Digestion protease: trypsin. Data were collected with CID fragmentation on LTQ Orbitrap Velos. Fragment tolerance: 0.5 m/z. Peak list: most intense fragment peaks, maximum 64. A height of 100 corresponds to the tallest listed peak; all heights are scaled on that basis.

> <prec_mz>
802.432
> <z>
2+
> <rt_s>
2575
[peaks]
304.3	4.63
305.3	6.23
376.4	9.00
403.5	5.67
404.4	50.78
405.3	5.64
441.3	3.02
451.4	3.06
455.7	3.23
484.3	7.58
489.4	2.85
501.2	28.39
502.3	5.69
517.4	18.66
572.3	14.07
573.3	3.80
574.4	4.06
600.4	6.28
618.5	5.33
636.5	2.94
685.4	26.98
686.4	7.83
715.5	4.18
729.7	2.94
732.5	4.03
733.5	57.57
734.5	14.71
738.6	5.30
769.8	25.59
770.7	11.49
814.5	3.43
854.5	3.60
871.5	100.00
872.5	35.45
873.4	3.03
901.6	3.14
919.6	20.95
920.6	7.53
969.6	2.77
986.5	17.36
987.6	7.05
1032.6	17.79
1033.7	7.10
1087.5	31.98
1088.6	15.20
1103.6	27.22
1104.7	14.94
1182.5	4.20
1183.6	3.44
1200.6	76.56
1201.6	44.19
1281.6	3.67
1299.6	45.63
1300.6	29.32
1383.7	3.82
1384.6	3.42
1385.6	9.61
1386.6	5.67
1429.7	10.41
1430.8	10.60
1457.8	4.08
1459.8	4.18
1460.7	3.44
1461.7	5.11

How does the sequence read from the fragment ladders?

The precursor at m/z 802.432, charge 2+, has a neutral mass of 1602.849 Da.

Reading the y ions from the C-terminus, with water plus a proton (19.018) as the start:
y ion 501.2: +482.2 = an unassigned stretch
y ion 572.3: +71.1 = A
y ion 685.4: +113.1 = L/I
y ion 814.5: +129.1 = E
y ion 871.5: +57.0 = G
y ion 986.5: +115.0 = D
y ion 1087.5: +101.0 = T
y ion 1200.6: +113.1 = L/I
Subtracting the last y ion from MH+: 403.3 = V with the terminal +304.21

The b ladder begins at 1.007 (a proton) and is read from the N-terminus:
b1 404.4: +403.4 = V with the terminal +304.21
b2 517.4: +113.0 = L/I
b3 618.5: +101.1 = T
b4 733.5: +115.0 = D
b ion 919.6: +186.1 = a gap consistent with W, or A + D, or E + G, or S + V
b ion 1032.6: +113.0 = L/I
b ion 1103.6: +71.0 = A
b ion 1429.7: +326.1 = possibly Y + Y
Taking water and the last b ion from MH+ leaves 156.1 = R

These steps get as far as [iTRAQ8plex]-VLTDGELA[326.1]R, leaving the gaps open. Any L could be I.

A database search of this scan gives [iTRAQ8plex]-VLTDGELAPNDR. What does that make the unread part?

Gap 326.1 -> PND (326.123)
Calculated mass 1602.852 Da; observed 1602.849 Da.

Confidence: 99%
What each peak is: a1 376.4; b1 404.4; b1 M+1 405.3; y4-NH3 484.3; a2 489.4; y4 501.2; y4 M+1 502.3; b2 517.4; y5 572.3; y5 M+1 573.3; b3-H2O 600.4; b3 618.5; y6 685.4; y6 M+1 686.4; b4-H2O 715.5; b4 733.5; b4 M+1 734.5; y7 814.5; y8-NH3 854.5; y8 871.5; y8 M+1 872.5; b6-H2O 901.6; b6 919.6; b6 M+1 920.6; y9 986.5; y9 M+1 987.6; b7 1032.6; b7 M+1 1033.7; y10 1087.5; y10 M+1 1088.6; b8 1103.6; b8 M+1 1104.7; y11-H2O 1182.5; y11 1200.6; y11 M+1 1201.6; b11 1429.7; b11 M+1 1430.8